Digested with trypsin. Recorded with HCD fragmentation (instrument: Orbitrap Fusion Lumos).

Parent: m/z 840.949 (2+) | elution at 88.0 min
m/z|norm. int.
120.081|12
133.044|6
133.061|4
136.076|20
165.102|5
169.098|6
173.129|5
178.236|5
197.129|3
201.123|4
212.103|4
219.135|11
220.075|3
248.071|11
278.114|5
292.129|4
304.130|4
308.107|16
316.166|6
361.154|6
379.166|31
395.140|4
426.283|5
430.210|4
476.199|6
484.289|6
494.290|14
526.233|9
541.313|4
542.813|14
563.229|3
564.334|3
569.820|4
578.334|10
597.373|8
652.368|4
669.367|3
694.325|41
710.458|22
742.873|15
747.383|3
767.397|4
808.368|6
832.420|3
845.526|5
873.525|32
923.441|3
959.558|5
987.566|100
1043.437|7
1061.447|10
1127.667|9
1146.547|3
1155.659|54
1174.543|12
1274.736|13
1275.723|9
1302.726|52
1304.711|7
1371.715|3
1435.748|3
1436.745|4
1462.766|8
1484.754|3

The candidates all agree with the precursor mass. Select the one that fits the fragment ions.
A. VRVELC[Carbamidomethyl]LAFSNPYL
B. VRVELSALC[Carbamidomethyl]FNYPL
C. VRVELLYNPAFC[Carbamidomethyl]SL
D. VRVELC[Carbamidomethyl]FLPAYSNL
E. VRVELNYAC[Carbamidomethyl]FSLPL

VRVELLYNPAFC[Carbamidomethyl]SL, option C. b and y ions matched in the spectrum: 2 for A, 2 for B, 16 for C, 3 for D and 2 for E.

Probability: 99%
Peak assignments:
immonium F 120.081
immonium C(cam) 133.044
immonium Y 136.076
internal PA 169.098
y2-H2O 201.123
internal NP 212.103
y2 219.135
internal C[Carbamidomethyl]S-CO 220.075
internal C[Carbamidomethyl]S 248.071
internal YN 278.114
internal FC[Carbamidomethyl] 308.107
internal PAF 316.166
y3-H2O 361.154
y3 379.166
internal FC[Carbamidomethyl]S 395.140
internal NPAF 430.210
internal PAFC[Carbamidomethyl] 476.199
b4 484.289
b8++ 494.290
y4 526.233
b9++ 542.813
internal PAFC[Carbamidomethyl]S 563.229
b10-NH3++ 569.820
b10++ 578.334
b5 597.373
y6 694.325
b6 710.458
y7 808.368
a7 845.526
b7 873.525
b8 987.566
a10 1127.667
b10 1155.659
a11 1274.736
b11 1302.726
b12 1462.766